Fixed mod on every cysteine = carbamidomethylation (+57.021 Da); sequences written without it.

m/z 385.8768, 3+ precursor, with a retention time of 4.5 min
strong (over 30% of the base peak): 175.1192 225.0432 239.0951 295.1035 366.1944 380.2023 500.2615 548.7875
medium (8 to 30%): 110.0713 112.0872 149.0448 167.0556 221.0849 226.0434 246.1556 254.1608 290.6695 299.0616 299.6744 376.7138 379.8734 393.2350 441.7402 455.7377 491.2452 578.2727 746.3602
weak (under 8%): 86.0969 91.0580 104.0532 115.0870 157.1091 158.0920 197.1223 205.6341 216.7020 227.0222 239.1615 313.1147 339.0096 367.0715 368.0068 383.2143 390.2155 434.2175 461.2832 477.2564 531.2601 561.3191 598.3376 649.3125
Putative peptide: RPRPASGGMAR (99%)
Mods: none
Share of listed intensity explained: 42%
From protein: RNA helicase (deaD, Q0RTL3)
Position in protein: 521-531
Observed mass: 1154.609 Da
Residues the ladder does not order: none
Labelled peaks:
104.05 Imm-M
112.09 Imm-R-NH3
157.11 y1-H2O+
158.09 y1-NH3+
175.12 y1+
197.12 b3-NH3++
205.63 b3++
246.16 y2+
254.16 b2+
379.87 precursor-H2O+++
380.20 precursor-NH3+++
390.22 b8++
393.24 b3-NH3+
434.22 y4+
455.74 b9++
491.25 y5+
500.26 y10++
561.32 b5-NH3+
578.27 y6+
649.31 y7+
746.36 y8+

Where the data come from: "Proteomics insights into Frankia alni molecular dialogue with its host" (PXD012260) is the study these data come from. organism=Frankia alni ACN14a. Proteomic profiling of the nitrogen-fixing actinobacterium Frankia alni ACN14a to define proteins involved in its molecular dialogue with its actinorhizal plant host. Sample details: strain: ACN14a. Peptides were produced with trypsin as the protease. Data were collected on Q Exactive.